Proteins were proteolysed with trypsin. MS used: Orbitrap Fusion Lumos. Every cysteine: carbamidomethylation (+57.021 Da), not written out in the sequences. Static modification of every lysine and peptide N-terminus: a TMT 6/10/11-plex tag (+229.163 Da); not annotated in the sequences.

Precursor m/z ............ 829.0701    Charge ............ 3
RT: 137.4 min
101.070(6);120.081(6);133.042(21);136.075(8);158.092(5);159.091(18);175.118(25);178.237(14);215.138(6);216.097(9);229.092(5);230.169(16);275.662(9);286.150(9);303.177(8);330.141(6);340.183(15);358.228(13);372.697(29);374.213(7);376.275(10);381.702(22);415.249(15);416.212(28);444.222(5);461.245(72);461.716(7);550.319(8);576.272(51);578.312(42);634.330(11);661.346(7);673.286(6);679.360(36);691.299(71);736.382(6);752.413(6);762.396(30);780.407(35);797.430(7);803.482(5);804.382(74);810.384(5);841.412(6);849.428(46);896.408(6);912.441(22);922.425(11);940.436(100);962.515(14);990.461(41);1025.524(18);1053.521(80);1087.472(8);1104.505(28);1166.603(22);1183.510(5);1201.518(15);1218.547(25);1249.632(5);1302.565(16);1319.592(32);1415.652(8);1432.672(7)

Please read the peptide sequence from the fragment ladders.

Neutral mass 2484.188 Da (precursor m/z 829.0701, 3+).

The y ladder begins at 19.018 (water plus a proton) and is read from the C-terminus:
y1 175.118: +156.100 = R
y2 303.177: +128.059 = Q
y3 374.213: +71.036 = A
y4 461.245: +87.032 = S
y5 576.272: +115.027 = D
y6 691.299: +115.027 = D
y7 804.382: +113.083 = L/I
y8 990.461: +186.079 = W
y9 1104.505: +114.044 = N
y10 1218.547: +114.042 = N
y11 1319.592: +101.045 = T
y12 1432.672: +113.080 = L/I
The last y ion falls 1052.52 short of MH+, which corresponds to residues not identified by this step

b-ion series, N-terminus onward, starting at 1.007 (a proton):
b1 358.228: +357.221 = Q with the terminal +229.16
b2 415.249: +57.021 = G
b3 578.312: +163.063 = Y
b4 679.360: +101.048 = T
b5 780.407: +101.047 = T
b6 940.436: +160.029 = C(+57.02)
b7 1053.521: +113.085 = L/I
b8 1166.603: +113.082 = L/I

Record: peptide QGYTTCLLTNNWLDDSAQR, matched; mass 2484.191 Da, calculated. Caveat: nothing in these steps tells L from I.

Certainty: very strong
Labelled peaks: 101.070: imm(Q); 133.042: imm(C(cam)); 136.075: imm(Y); 158.092: y1-NH3; 159.091: imm(W); 175.118: y1; 215.138: LT internal; 216.097: TN internal; 229.092: NN internal; 230.169: tag ion; 286.150: y2-NH3; 303.177: y2; 330.141: TNN internal; 358.228: b1; 374.213: y3; 415.249: b2; 444.222: y4-NH3; 461.245: y4; 550.319: a3; 576.272: y5; 578.312: b3; 661.346: b4-H2O; 673.286: y6-H2O; 679.360: b4; 691.299: y6; 752.413: a5; 762.396: b5-H2O; 780.407: b5; 804.382: y7; 912.441: a6; 922.425: b6-H2O; 940.436: b6; 990.461: y8; 1025.524: a7; 1053.521: b7; 1087.472: y9-NH3; 1104.505: y9; 1166.603: b8; 1201.518: y10-NH3; 1218.547: y10; 1249.632: b9-H2O; 1302.565: y11-NH3; 1319.592: y11; 1415.652: y12-NH3; 1432.672: y12